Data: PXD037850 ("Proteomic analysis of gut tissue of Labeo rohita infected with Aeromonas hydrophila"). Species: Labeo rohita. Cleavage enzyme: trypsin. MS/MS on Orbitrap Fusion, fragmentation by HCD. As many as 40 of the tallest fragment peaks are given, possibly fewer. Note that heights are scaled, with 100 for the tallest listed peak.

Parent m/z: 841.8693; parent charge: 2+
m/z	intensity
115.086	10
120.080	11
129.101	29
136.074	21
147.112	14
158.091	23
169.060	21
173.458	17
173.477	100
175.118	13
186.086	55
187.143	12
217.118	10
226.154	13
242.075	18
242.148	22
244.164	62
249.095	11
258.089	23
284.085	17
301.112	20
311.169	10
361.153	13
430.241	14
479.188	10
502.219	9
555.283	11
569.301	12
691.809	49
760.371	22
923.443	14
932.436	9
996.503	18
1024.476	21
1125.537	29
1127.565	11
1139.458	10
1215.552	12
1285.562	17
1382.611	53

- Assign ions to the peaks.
  147.112: y(1)+ +K, 244.164: y(2)+ +P, 430.241: y(3)+ +W, 760.371: y(6)+ +GC[+57.0215]L, 923.443: y(7)+ +Y, 1024.476: y(8)+ +T, 1125.537: y(9)+ +T, 1285.562: y(10)+ +C[+57.0215], 1382.611: y(11)+ +P, 691.809: y(11)++, 186.086: b(2)+ +NA, 301.112: b(3)+ +D, 129.101: y(1)-H2O+, 226.154: y(2)-H2O+, 169.060: b(2)-NH3+, 284.085: b(3)-NH3+, 158.091: a(2)+, 258.089: int(PC[+57.0215]), 136.074: immonium Y

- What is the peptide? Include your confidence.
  {"NADPC[+57.0215]TTYGC[+57.0215]LWPK": 0.99}

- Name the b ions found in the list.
  b2 and b3.

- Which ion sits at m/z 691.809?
  The signal at m/z 691.809 corresponds to y(11)++, namely the last 11 residues (PCTTYGCLWPK), charge 2+.